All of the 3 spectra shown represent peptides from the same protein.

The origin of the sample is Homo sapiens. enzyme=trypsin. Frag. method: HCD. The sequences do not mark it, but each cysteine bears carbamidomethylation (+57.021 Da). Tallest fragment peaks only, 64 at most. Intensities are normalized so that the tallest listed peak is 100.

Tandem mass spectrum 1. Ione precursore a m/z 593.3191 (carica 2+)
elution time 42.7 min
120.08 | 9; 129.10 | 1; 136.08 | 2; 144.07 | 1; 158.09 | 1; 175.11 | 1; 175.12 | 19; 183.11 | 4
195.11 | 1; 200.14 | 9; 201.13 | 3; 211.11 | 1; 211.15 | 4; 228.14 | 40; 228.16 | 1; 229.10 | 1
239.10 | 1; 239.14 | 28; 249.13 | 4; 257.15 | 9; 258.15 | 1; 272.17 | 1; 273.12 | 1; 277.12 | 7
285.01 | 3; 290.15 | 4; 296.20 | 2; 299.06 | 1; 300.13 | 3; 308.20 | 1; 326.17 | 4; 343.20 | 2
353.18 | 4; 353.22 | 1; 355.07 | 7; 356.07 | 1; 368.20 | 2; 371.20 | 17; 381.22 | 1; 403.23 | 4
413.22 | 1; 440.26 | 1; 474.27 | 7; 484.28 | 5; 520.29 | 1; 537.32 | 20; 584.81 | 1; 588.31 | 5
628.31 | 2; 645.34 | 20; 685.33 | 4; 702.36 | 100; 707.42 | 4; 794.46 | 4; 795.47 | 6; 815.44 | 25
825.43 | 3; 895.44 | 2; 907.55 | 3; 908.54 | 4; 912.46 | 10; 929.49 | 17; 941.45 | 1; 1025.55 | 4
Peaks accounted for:
175.12: y1 +R
290.15: y2 +D
403.23: y3 +L
474.27: y4 +A
588.31: y5 +N
645.34: y6 +G
702.36: y7 +G
815.44: y8 +L
929.49: y9 +N
144.07: b1 +[Acetyl]-T
257.15: b2 +L
371.20: b3 +N
484.28: b4 +L
158.09: y1-NH3
273.12: y2-NH3
628.31: y6-NH3
685.33: y7-NH3
912.46: y9-NH3
1025.55: y10-NH3
239.14: b2-H2O
353.18: b3-H2O
343.20: a3
584.81: p-NH3 2+
200.14: int LN-CO
228.14: int LN
229.10: int GGN
300.13: int GGNA
First choice: [Acetyl]-TLNLGGNALDR - 99%

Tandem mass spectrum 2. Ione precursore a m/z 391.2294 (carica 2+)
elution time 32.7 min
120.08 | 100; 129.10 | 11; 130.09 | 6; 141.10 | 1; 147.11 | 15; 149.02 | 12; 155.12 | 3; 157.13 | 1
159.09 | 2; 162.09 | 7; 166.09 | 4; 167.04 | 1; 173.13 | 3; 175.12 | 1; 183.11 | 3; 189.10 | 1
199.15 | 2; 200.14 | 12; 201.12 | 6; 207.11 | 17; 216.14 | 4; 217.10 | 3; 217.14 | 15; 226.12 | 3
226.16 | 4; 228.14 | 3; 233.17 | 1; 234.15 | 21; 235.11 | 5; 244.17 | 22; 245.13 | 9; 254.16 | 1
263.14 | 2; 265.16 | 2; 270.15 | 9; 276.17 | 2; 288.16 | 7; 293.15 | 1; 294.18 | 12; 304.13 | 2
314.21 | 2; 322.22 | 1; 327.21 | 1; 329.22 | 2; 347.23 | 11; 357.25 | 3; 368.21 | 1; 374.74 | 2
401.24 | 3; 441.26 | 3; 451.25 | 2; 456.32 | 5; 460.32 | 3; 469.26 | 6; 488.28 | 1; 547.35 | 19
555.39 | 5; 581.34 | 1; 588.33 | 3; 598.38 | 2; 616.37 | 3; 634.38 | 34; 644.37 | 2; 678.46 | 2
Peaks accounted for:
147.11: y1 +K
234.15: y2 +S
347.23: y3 +L
460.32: y4 +L
547.35: y5 +S
634.38: y6 +S
235.11: b2 +FS
129.10: y1-H2O
130.09: y1-NH3
216.14: y2-H2O
329.22: y3-H2O
616.37: y6-H2O
217.10: b2-H2O
304.13: b3-H2O
207.11: a2
173.13: int SL-CO
183.11: int SL-H2O
201.12: int SL
270.15: int SSL-H2O
288.16: int SSL
314.21: int SLL
401.24: int SSLL
120.08: imm. F
First choice: FSSLLSK - 99%

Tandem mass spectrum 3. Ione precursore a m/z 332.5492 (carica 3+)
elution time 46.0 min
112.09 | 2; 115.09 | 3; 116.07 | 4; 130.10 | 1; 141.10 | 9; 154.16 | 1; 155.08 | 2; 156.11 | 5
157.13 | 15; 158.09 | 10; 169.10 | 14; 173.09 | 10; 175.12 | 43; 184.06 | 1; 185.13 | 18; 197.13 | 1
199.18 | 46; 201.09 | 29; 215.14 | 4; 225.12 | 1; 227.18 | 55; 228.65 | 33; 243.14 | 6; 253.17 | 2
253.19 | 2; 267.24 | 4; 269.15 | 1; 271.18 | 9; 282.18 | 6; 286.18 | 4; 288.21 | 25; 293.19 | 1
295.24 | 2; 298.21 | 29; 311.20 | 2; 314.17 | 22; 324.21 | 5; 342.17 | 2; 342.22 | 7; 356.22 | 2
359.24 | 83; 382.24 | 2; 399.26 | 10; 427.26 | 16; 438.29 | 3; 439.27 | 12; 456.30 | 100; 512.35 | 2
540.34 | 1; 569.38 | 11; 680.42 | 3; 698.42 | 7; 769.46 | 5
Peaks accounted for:
175.12: y1 +R
288.21: y2 +L
359.24: y3 +A
456.30: y4 +P
228.65: y4 2+
569.38: y5 +L
698.42: y6 +E
769.46: y7 +A
227.18: b2 +LL
298.21: b3 +A
427.26: b4 +E
540.34: b5 +L
158.09: y1-NH3
271.18: y2-NH3
342.22: y3-NH3
438.29: y4-H2O
439.27: y4-NH3
680.42: y6-H2O
199.18: a2
399.26: a4
512.35: a5
141.10: int PA-CO
157.13: int LA-CO
169.10: int PA
173.09: int AE-CO
185.13: int LA
201.09: int AE
215.14: int EL-CO
225.12: int EL-H2O
243.14: int EL
282.18: int LPA
314.17: int LAE
112.09: imm. R-NH3
First choice: LLAELPALR - 99%

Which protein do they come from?
Nyctalopin (NYX, Q9GZU5).

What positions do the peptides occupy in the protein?
LLAELPALR (149-157), TLNLGGNALDR (253-263), FSSLLSK (408-414).

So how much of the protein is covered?
They cover 27 of 476 residues (6%).